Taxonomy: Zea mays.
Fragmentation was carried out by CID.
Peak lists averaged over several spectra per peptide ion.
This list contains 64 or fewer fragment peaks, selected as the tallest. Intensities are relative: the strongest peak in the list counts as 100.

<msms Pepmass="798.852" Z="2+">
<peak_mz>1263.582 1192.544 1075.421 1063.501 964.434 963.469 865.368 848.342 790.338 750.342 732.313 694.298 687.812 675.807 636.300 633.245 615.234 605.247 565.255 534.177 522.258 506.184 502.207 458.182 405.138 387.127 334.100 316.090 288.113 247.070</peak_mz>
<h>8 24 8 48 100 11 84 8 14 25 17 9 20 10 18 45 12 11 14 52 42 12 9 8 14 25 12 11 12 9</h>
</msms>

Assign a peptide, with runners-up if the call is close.
#1 DMSAEVVDNNPYSR | 0.99

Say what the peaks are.
y4: 522.258
y5: 636.300
y6: 750.342
y7: 865.368
y8: 964.434
y9: 1063.501
y10: 1192.544
y11: 1263.582
y12++: 675.807
b2: 247.070
b3: 334.100
b4: 405.138
b5: 534.177
b6: 633.245
b7: 732.313
b10: 1075.421
y7-NH3: 848.342
b3-H2O: 316.090
b4-H2O: 387.127
b6-H2O: 615.234
a5: 506.184
a6: 605.247
int(SAE): 288.113

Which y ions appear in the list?
y4, y5, y6, y7, y8, y9, y10, y11 and y12.